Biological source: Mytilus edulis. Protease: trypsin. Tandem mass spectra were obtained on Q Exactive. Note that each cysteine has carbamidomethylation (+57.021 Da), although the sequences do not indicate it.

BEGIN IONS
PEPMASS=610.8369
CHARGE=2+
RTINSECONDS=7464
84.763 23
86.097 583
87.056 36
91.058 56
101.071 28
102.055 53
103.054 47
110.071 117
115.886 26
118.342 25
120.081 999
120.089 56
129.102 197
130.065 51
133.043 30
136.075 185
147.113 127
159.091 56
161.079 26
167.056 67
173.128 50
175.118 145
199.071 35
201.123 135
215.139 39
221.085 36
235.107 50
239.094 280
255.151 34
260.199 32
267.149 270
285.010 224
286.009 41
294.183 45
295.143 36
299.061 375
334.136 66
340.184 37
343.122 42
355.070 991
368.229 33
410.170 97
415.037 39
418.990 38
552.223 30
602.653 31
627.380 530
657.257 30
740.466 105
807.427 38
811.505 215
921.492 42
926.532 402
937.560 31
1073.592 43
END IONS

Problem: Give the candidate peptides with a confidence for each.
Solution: FFDALPEIIR 99%

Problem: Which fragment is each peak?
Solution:
imm L/I: 86.097
imm E: 102.055
imm F: 120.081
y_1: 175.118
a_2: 267.149
b_2: 295.143
int(FDA): 334.136
int(LPE): 340.184
b_3: 410.170
y_5: 627.380
y_6: 740.466
y_7: 811.505
y_8: 926.532
y_9: 1073.592

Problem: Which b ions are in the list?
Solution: b2 and b3.

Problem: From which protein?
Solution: CMPK2 (MEDL_12534, A0A8S3QXQ1), residues 243 to 252.